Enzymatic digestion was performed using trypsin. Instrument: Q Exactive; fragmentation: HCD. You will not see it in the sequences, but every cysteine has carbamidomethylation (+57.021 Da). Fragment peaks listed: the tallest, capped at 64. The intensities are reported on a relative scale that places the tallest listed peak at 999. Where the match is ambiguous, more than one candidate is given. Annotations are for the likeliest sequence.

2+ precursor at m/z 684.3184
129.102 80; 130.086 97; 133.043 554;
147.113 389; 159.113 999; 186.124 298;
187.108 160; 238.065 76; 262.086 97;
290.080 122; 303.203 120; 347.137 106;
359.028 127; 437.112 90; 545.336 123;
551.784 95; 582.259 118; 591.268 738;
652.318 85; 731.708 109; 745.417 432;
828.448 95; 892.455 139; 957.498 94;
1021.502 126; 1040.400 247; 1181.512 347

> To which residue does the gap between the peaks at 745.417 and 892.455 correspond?
Taking the difference yields 147.038, in agreement with methionine (M) with oxidation, residue mass 147.035.

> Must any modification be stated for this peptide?
Yes, specifically oxidation on M5 and a diglycine remnant of ubiquitin on K8.

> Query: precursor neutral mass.
Multiplying (m/z − 1.00728) by 2 gives a neutral mass of 1366.622 Da.

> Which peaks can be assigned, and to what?
129.10 → y1-H2O
130.09 → y1-NH3
133.04 → immonium C(cam)
147.11 → y1
159.11 → a2
187.11 → b2
262.09 → internal-CE-CO
290.08 → internal-CE
303.20 → y3
347.14 → b3
437.11 → internal-CEM[Oxidation]
545.34 → y4
582.26 → y9-H2O^2
591.27 → y9^2
652.32 → precursor-CH4SO^2
745.42 → y6
892.46 → y7
957.50 → y8-CH4SO
1021.50 → y8
1181.51 → y9

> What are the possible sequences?
SVCEM[Oxidation]AEK[GG]GVK
ID confidence: very strong, 99%

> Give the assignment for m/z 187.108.
The peak at m/z 187.108 comes from b2, that is, the first 2 residues (SV), charge 1+.

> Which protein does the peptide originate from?
Perilipin-2 (Plin2, P43883), residues 45 to 55.

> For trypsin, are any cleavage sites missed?
There are none.

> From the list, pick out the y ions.
y1, y3, y4, y6, y7, y8 and y9.